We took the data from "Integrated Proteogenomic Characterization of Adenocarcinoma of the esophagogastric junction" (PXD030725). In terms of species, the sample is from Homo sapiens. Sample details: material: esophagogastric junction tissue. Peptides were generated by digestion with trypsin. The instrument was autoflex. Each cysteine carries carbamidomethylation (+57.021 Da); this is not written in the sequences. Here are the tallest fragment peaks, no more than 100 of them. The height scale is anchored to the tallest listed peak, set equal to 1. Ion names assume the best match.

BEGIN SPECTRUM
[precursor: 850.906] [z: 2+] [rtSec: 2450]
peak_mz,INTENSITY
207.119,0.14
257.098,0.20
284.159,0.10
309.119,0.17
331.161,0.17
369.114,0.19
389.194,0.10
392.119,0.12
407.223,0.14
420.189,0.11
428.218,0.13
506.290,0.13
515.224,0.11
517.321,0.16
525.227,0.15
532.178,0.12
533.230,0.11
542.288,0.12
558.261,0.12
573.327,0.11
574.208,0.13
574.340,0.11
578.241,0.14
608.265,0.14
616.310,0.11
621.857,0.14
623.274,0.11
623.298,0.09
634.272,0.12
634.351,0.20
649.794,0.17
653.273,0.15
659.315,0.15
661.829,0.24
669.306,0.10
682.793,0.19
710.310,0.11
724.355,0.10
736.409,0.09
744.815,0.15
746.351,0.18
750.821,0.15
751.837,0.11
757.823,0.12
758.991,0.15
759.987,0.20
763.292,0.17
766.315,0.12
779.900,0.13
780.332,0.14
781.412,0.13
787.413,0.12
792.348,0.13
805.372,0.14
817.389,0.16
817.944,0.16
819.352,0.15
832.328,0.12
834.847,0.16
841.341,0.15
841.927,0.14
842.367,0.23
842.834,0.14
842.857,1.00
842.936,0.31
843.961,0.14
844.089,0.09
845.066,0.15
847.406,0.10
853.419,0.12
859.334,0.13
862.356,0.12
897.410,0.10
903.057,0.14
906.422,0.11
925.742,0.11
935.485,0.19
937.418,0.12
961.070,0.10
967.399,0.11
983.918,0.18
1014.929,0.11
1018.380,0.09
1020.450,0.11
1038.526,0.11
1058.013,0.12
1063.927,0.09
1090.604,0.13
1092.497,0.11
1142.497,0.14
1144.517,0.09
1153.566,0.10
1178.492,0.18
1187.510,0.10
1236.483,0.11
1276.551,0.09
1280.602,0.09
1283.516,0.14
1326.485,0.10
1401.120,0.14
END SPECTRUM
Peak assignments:
y3 +YPK 407.223
y4 +V 506.290
y5 +Q 634.351
y8 +EAT 935.485
y11 +EDT 1280.602
b7 766.315
b11-NH3 1178.492
b12-H2O 1276.551
p-NH3++ 842.367
Interpretation: SVSFEDTEATQVYPK
Conf.: toss-up
Close rivals: n/a
Observed mass: 1699.797 Da